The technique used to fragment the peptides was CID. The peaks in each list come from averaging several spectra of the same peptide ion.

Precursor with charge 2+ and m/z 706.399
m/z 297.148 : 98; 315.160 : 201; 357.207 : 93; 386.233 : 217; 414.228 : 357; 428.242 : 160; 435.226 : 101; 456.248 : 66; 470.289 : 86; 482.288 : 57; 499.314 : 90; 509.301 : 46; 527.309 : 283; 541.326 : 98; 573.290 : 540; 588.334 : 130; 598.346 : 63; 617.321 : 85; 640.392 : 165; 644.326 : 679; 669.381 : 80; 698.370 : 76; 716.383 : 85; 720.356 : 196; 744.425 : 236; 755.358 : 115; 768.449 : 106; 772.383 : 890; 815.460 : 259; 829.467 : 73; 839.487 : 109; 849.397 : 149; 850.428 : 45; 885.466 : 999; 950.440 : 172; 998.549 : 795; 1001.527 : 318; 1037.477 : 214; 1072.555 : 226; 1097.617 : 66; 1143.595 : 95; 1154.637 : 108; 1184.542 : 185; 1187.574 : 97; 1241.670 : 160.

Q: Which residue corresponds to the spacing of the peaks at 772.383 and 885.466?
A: The residue matching the gap of 113.083 is leucine or isoleucine (L/I), residue mass 113.084.

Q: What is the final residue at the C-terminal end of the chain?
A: Arginine (R).

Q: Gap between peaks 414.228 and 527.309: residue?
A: The peaks are 113.081 apart, matching leucine or isoleucine (L/I) with residue mass 113.084.

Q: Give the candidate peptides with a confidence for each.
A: AVSGVILQAPVSDR, probability 99%

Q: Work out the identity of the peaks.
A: y(5) (573.290), y(6) (644.326), y(7) (772.383), y(8) (885.466), y(9) (998.549), y(10) (1097.617), y(11) (1154.637), y(12) (1241.670), b(4) (315.160), b(5) (414.228), b(6) (527.309), b(7) (640.392), b(8) (768.449), b(9) (839.487), y(7)-17 (755.358), b(4)-18 (297.148), b(6)-18 (509.301), a(5) (386.233), a(6) (499.314), int(SGVI) (357.207)

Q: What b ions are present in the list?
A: b4, b5, b6, b7, b8 and b9.

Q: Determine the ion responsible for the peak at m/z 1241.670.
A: That's y(12) at m/z 1241.670, in other words the last 12 residues (SGVILQAPVSDR), charge 1+.